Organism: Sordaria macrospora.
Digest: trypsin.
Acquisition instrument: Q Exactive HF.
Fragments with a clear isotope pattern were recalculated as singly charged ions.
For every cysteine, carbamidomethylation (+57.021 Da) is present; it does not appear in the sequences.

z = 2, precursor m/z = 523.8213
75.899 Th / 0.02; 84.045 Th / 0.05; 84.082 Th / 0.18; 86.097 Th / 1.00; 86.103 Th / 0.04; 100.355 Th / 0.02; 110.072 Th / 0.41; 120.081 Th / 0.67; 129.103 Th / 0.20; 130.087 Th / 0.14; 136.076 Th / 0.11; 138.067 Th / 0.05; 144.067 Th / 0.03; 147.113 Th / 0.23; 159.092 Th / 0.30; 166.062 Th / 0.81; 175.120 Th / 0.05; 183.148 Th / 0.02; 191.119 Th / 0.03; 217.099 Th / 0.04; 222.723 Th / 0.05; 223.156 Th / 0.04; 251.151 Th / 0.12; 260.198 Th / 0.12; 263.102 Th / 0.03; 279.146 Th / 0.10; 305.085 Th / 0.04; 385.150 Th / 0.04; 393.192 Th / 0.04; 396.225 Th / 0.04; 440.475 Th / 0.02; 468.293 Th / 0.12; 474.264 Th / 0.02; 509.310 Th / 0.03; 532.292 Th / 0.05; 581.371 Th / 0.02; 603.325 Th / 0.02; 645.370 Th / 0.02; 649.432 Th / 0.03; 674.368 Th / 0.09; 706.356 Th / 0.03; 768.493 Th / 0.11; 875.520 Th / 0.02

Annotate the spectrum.
m/z 84.082: imm(K-NH3)
m/z 86.097: imm(L/I)
m/z 110.072: imm(H)
m/z 129.103: y1-H2O
m/z 130.087: y1-NH3
m/z 138.067: a1
m/z 147.113: y1
m/z 166.062: b1
m/z 251.151: a2
m/z 260.198: y2
m/z 279.146: b2
m/z 393.192: b4
m/z 603.325: b6
m/z 674.368: b7
m/z 768.493: y8

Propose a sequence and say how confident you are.
(fo)-HLGGPIALLK (very likely)

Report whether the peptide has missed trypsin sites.
No, none.

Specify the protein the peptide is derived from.
Cytochrome b5 heme-binding domain-containing protein (SMACR_05553, A0A8S9A050), residues 441 to 450.

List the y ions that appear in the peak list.
y1, y2 and y8.